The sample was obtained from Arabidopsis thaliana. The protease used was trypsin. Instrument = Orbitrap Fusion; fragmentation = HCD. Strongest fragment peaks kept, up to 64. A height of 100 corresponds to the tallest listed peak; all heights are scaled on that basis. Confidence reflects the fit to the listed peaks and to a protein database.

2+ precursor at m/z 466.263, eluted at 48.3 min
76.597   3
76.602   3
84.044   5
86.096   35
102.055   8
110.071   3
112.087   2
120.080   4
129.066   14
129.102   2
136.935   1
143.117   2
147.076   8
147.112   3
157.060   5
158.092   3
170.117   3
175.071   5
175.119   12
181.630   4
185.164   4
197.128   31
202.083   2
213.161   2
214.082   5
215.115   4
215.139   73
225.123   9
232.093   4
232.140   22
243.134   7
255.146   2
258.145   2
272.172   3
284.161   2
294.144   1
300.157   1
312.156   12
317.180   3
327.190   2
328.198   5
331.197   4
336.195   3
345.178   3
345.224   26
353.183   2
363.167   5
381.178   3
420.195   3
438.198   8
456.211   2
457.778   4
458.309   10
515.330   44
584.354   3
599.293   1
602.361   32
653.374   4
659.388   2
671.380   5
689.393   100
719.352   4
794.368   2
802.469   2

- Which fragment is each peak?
  imm E-H2O (84.044), imm L/I (86.096), a1 (102.055), imm R-NH3 (112.087), int(SS-CO) (147.076), int(SS-H2O) (157.060), y1-NH3 (158.092), int(SS) (175.071), y1 (175.119), int(SSG-H2O) (214.082), y2-NH3 (215.115), a2 (215.139), b2-H2O (225.123), int(SSG) (232.093), y2 (232.140), b2 (243.134), int(SGL) (258.145), b3-H2O (312.156), y3-NH3 (328.198), y7-H2O²⁺ (336.195), int(ISSG) (345.178), y3 (345.224), b5-H2O (456.211), y4 (458.309), y5 (515.330), y6-H2O (584.354), y6 (602.361), y7-H2O (671.380), y7 (689.393), y8 (802.469)

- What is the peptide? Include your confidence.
  EISSGLLGR
Posterior probability: 0.99
Lower-ranked matches: none

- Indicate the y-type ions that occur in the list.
  y1, y2, y3, y4, y5, y6, y7 and y8.

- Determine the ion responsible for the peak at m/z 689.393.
  m/z 689.393: y7, the last 7 residues (SSGLLGR), charge 1+.